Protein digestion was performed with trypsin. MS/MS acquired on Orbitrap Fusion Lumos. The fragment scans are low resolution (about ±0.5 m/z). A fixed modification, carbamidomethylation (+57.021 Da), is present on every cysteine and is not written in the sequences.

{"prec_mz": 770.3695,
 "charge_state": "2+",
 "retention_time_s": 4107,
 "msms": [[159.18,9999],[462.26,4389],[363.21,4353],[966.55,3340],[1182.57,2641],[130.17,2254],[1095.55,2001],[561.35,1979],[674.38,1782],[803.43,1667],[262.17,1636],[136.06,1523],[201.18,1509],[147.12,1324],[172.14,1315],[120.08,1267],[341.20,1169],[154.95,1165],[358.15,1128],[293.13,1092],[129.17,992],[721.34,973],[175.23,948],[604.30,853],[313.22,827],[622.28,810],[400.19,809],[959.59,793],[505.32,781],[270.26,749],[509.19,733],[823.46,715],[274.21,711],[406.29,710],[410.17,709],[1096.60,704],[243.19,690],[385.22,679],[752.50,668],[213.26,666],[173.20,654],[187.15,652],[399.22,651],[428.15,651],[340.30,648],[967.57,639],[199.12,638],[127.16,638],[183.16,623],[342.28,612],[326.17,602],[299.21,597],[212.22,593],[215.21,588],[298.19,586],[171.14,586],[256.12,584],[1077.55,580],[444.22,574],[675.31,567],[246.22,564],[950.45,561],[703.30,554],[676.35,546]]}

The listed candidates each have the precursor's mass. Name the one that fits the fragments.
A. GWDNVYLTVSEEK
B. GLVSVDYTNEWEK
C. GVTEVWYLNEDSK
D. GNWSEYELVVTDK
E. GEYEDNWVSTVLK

D (GNWSEYELVVTDK). Count of matched b and y ions: 1 for A, 4 for B, 1 for C, 12 for D and 2 for E.

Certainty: 0.99
What each peak is:
ion	m/z
y1	147.12
y2	262.17
y3	363.21
y4	462.26
y5	561.35
y6	674.38
y7	803.43
y8	966.55
y9	1095.55
y10	1182.57
b2	172.14
b3	358.15
y1-18	129.17
y1-17	130.17
y4-18	444.22
y9-18	1077.55
b2-17	154.95
b3-17	341.20
b4-17	428.15
imm(Y)	136.06
imm(W)	159.18
y6 M+1	675.31
y8 M+1	967.57
y9 M+1	1096.60